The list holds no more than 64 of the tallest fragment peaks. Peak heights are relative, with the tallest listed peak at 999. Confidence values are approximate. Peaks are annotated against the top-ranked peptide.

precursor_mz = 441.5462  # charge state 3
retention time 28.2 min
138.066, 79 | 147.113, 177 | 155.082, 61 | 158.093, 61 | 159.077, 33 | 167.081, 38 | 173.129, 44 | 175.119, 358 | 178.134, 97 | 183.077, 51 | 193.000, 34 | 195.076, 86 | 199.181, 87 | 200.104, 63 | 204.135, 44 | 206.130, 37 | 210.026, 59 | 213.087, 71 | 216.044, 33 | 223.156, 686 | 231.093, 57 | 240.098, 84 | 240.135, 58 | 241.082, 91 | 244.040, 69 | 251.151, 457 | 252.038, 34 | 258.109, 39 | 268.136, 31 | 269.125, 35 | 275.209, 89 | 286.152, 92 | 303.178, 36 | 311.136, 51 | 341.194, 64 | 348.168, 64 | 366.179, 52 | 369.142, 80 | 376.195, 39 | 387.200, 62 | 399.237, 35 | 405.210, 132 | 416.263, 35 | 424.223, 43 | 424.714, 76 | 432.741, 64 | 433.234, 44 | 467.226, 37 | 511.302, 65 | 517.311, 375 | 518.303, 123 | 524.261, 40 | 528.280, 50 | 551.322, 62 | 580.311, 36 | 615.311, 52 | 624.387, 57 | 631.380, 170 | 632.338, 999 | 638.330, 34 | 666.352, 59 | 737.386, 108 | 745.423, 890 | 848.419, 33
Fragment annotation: 147.113 [y1 +K], 275.209 [y2 +K], 551.322 [y4 +FE], 666.352 [y5 +D], 737.386 [y6 +A], 848.419 [y7-NH3], 424.223 [y7-H2O 2+], 424.714 [y7-NH3 2+], 524.261 [y9-NH3 2+], 241.082 [b2-H2O], 369.142 [b3-H2O]
Suggested sequence: EEQAQADFEKK
Confidence: 90%
Other candidates: n/a
Modifications: none
Chemical formula: C56H87N15O22
Precursor mass error: +1.3 ppm
Cleavages seen: 5 of 10
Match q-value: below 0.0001
Order taken from the database: E1-Q5, F8-E9
Further peaks fit a co-eluting peptide: HLDTLQR/2 at m/z 441.74, with 175.119 [y1], 251.151 [b2], 303.178 [y2], 366.179 [b3], 416.263 [y3], 467.226 [b4], 517.311 [y4], 580.311 [b5], 632.338 [y5], 745.423 [y6]

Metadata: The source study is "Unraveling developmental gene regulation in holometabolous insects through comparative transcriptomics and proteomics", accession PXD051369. Origin (species): Bombyx mori. Experimental condition: material: whole animal; time: pupa, day 3 post-pupation; stage: pupa. The enzyme used for digestion was trypsin. How were the spectra acquired? On Orbitrap Exploris 480, using HCD.